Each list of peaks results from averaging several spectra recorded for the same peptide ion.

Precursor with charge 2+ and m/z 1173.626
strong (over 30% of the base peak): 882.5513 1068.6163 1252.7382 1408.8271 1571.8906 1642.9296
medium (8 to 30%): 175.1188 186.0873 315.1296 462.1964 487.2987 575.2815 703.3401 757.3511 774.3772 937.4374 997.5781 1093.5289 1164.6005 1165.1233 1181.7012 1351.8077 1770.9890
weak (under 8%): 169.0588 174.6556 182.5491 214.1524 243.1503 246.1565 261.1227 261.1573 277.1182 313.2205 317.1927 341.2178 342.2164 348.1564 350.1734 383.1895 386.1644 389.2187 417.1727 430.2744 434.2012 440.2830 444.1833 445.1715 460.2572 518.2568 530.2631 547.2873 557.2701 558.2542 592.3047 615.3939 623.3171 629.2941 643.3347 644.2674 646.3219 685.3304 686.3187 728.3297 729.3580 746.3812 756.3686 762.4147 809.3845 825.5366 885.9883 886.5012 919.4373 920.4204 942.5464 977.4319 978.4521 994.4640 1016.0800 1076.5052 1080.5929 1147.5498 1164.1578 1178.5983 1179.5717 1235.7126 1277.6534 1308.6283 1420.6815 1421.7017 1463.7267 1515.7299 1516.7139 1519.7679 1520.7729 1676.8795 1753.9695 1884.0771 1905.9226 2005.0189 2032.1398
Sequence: NAEFLQ(+0.98)AYGVAIADGPLKGLAAR
How sure: likely
Alternative assignments: N(+0.98)AEFLQAYGVAIADGPLKGLAAR [long shot]
The peaks do not settle the modification site.
Protein match: Thiol peroxidase (tpx, P0A862)
Protein positions: 111-133
Taxon: Escherichia coli
What each peak is, assuming the first: y1 at 175.1188, y2 at 246.1565, y3 at 317.1927, y4 at 430.2744, y5 at 487.2987, y6 at 615.3939, y8 at 825.5366, y9 at 882.5513, y10 at 997.5781, y11 at 1068.6163, y12 at 1181.7012, y13 at 1252.7382, y14 at 1351.8077, y15 at 1408.8271, y16 at 1571.8906, y17 at 1642.9296, y20 at 2032.1398, b2 at 186.0873, b3 at 315.1296, b4 at 462.1964, b5 at 575.2815, y13-NH3 at 1235.7126, y18-H2O at 1753.9695, b2-NH3 at 169.0588, b4-H2O at 444.1833, b4-NH3 at 445.1715, b5-H2O at 557.2701, b5-NH3 at 558.2542, b6-H2O at 686.3187, b7-H2O at 757.3511, b8-H2O at 920.4204, b9-H2O at 977.4319, b10-H2O at 1076.5052, b11-H2O at 1147.5498, a4 at 434.2012, a5 at 547.2873, prec-NH3^2 at 1165.1233, int FL at 261.1573, int EF at 277.1182, int GVAI at 341.2178, int AEF at 348.1564, int DGPL at 383.1895, int GVAI+i at 342.2164

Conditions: Sample from Escherichia coli. Fragmentation was done with HCD.